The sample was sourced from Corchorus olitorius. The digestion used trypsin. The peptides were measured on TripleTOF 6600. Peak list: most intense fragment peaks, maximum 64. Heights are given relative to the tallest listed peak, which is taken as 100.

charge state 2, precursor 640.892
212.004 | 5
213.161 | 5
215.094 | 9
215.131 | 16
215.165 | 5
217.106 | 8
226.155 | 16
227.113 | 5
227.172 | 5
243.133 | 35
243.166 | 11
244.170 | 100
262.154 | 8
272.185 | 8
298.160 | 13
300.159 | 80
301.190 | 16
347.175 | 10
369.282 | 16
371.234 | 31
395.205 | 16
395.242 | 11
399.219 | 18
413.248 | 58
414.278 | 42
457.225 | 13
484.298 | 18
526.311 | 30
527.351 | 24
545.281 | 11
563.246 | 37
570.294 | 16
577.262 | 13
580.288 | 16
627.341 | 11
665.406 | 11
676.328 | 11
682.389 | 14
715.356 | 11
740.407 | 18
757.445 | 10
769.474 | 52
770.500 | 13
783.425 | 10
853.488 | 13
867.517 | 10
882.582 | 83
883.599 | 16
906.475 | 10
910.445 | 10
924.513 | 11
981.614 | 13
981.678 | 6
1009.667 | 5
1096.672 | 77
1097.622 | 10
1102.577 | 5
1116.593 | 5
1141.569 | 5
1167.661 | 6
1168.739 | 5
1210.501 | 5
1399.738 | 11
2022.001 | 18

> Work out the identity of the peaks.
y2 +PK (244.170), y4 +GI (414.278), y5 +I (527.351), y7 +EI (769.474), y8 +L (882.582), y9 +V (981.614), y10 +D (1096.672), y11 +A (1167.661), b3 +LAD (300.159), b4 +V (399.219), b8 (867.517), b9 +G (924.513), y2-H2O (226.155), internal VL (213.161), internal II (227.172), internal LE (243.133), internal DVLE (457.225), y8 isotope (883.599)

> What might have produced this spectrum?
LADVLEIIGIPK 99%